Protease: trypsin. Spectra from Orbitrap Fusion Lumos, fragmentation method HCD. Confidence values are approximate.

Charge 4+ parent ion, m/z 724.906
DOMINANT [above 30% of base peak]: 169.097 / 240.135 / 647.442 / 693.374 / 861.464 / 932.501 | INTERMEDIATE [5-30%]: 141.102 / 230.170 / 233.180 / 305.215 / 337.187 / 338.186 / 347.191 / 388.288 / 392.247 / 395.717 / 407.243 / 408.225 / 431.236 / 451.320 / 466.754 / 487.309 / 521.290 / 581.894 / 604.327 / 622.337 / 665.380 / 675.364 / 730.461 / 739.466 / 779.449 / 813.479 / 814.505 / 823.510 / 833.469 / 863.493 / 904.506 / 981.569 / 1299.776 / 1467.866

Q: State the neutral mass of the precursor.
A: The m/z less the proton mass (1.00728), all multiplied by 4, is 2895.595 Da.

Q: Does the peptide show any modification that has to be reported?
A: Yes; a TMTpro tag on the N-terminus, a TMTpro tag on K16, phosphorylation on T17 and a TMTpro tag on K20.

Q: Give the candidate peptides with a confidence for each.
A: (+304.21)-SETAPAAPAAPAPAEK(+304.21)T(+79.97)PVK(+304.21), 0.99

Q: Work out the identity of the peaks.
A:
451.320  y1
647.442  y3
779.449  y8++
863.493  y10++
392.247  b1
521.290  b2
622.337  b3
693.374  b4
861.464  b6
932.501  b7
581.894  y5-H3PO4++
730.461  y8-H3PO4++
814.505  y10-H3PO4++
604.327  b3-H2O
675.364  b4-H2O
665.380  a4
833.469  a6
904.506  a7
141.102  int. AP-CO
169.097  int. AP
240.135  int. APA
337.187  int. PAAP
408.225  int. PAAPA
305.215  whole tag

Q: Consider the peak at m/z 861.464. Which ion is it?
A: That's b6 at m/z 861.464, in other words the first 6 residues (SETAPA), charge 1+.

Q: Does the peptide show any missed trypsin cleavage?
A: Cleavage was missed after K16, for a total of 1.